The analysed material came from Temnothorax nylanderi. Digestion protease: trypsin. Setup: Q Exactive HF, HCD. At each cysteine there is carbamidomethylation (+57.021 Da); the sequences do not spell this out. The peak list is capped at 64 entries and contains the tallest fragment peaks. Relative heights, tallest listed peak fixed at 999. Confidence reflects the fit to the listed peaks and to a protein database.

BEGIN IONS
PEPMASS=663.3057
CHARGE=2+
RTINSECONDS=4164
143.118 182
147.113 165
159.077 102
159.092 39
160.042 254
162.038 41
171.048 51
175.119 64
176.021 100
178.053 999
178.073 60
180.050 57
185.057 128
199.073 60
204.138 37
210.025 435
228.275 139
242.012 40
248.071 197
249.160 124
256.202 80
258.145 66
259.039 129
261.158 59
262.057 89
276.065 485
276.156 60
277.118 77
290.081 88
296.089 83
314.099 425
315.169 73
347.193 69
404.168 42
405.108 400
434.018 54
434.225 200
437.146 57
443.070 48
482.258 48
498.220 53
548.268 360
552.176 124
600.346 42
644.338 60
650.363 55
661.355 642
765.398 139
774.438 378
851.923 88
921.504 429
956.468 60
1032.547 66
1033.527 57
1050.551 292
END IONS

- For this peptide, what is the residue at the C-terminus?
  Lysine, i.e. K.

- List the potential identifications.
  DCEFILNSAEK 99%

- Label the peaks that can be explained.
  661.355 y6; 276.065 b2; 921.504 y8; 405.108 b3; 774.438 y7; 548.268 y5; 1050.551 y9; 434.225 y4; 248.071 a2; 147.113 y1; 552.176 b4; 159.077 internal SA; 290.081 internal CE; 277.118 internal EF; 315.169 internal LNS; 347.193 y3; 258.145 y2-H2O; 1032.547 y9-H2O; 276.156 y2; 261.158 internal FI; 1033.527 y9-NH3

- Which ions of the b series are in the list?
  b2, b3 and b4.

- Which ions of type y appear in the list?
  y1, y2, y3, y4, y5, y6, y7, y8 and y9.

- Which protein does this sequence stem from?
  Fatty acid synthase (LOC112463257, A0A6J1QTV7, Temnothorax curvispinosus), residues 1844 to 1854 (other genes whose proteins hold it: 1).

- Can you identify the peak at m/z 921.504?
  The ion y8 gives the peak at m/z 921.504; it corresponds to the last 8 residues (FILNSAEK), charge 1+.